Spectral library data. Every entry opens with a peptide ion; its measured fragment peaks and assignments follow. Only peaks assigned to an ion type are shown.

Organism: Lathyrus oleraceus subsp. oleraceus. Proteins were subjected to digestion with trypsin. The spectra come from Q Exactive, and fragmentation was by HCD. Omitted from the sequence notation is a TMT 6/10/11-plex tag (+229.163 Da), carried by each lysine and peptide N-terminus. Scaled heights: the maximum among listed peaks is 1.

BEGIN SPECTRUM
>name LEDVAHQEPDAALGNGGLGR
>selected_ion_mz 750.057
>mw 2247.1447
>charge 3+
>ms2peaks
110.07,1.00 H immonium
112.09,0.03 R-NH3 immonium
158.09,0.06 y1-NH3
175.12,0.17 y1
181.11,0.02 int AH-CO
185.09,0.03 int PD-CO
209.10,0.04 int AH
213.09,0.16 int PD
215.11,0.05 y2-NH3
229.09,0.02 int GNG
230.11,0.04 int QE-CO
230.17,0.21 intact tag
232.14,0.03 y2
240.10,0.03 int QE-H2O
258.11,0.05 int QE
266.12,0.09 int HQ
284.12,0.10 int PDA
308.17,0.02 int VAH
315.26,0.05 a1
328.20,0.02 y3-NH3
337.15,0.02 int QEP-H2O
343.25,0.07 b1
355.16,0.05 int QEP
402.25,0.02 y4
442.24,0.02 y5-NH3
444.30,0.02 a2
447.75,0.10 b6^2
459.27,0.04 y5
472.30,0.07 b2
511.78,0.08 b7^2
556.28,0.03 y6-NH3
573.31,0.03 y6
576.30,0.05 b8^2
587.32,0.82 b3
613.31,0.03 y7-NH3
630.33,0.15 y7
658.40,0.05 a4
673.83,0.02 b10-NH3^2
686.39,0.43 b4
729.43,0.08 a5
743.42,0.09 y8
757.43,0.68 b5
814.45,0.07 y9
866.50,0.03 a6
885.49,0.23 y10
894.49,0.06 b6
983.49,0.02 y11-NH3
1000.52,0.04 y11
1080.55,0.02 y12-NH3
1097.57,0.24 y12
1208.60,0.02 y13-H2O
1226.61,0.04 y13
1337.65,0.02 y14-NH3
1354.67,0.02 y14
END SPECTRUM
Match probability: 99%

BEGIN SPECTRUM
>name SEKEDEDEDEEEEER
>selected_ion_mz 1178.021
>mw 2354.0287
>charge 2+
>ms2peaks
158.09,0.29 y1-NH3
175.12,0.85 y1
230.17,1.00 intact tag
304.16,0.86 y2
317.20,0.32 b1
446.24,0.41 b2
562.25,0.44 y4
768.36,0.37 b9^2
802.32,0.37 y6-H2O
820.33,0.80 y6
1064.40,0.54 y8
1308.47,0.60 y10
END SPECTRUM
Match probability: 99%

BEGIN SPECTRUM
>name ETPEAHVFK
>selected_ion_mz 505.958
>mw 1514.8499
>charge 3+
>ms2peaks
110.07,1.00 H immonium
120.08,0.01 F immonium
181.11,0.05 int AH-CO
199.11,0.02 int TP
209.10,0.07 int AH
209.14,0.08 int HV-CO
227.10,0.03 int PE
230.17,0.31 intact tag
237.13,0.04 int HV
298.14,0.01 int PEA
308.17,0.02 int AHV
331.22,0.06 a1
359.21,0.18 b1
376.28,0.23 y1
380.24,0.02 y4^2
432.27,0.05 a2
442.25,0.03 b2-H2O
447.73,0.02 b6^2
460.26,0.30 b2
523.34,0.45 y2
539.30,0.01 b3-H2O
557.31,0.01 b3
622.41,0.20 y3
658.36,0.13 a4
686.36,0.43 b4
729.40,0.13 a5
739.38,0.01 b5-H2O
757.39,0.29 b5
759.47,0.01 y4
END SPECTRUM
Match probability: 99%

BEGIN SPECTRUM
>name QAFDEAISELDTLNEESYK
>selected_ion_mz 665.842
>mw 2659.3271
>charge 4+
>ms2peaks
120.08,0.23 F immonium
136.08,0.23 Y immonium
183.11,0.12 int IS-H2O
187.14,0.13 int TL-CO
189.09,0.18 int SE-CO
197.13,0.05 int TL-H2O
199.07,0.13 int SE-H2O
201.12,0.09 int IS
215.14,0.09 int TL
216.10,0.05 int NE-CO
217.08,0.50 int SE
226.08,0.09 int NE-H2O
228.13,0.07 int LN
229.12,0.08 int LD
230.17,0.42 intact tag
244.09,0.11 int NE
245.08,0.21 int DE
263.10,0.05 int FD
312.15,0.23 int ISE-H2O
330.17,0.14 int ISE
330.23,0.08 a1
355.12,0.03 int NEE-H2O
357.18,0.05 int LNE
358.23,0.30 b1
373.13,0.03 int NEE
376.28,1.00 y1
401.27,0.04 a2
429.27,0.40 b2
539.34,0.36 y2
548.34,0.04 a3
576.33,0.26 b3
608.36,0.06 y3-H2O
626.37,0.51 y3
691.36,0.84 b4
737.41,0.06 y4-H2O
755.41,0.24 y4
792.41,0.10 a5
820.40,0.91 b5
863.45,0.12 a6
866.44,0.06 y5-H2O
873.43,0.05 b6-H2O
884.46,0.10 y5
891.44,0.70 b6
981.47,0.05 y6-NH3
998.50,0.09 y6
1004.52,0.05 b7
END SPECTRUM
Match probability: 99%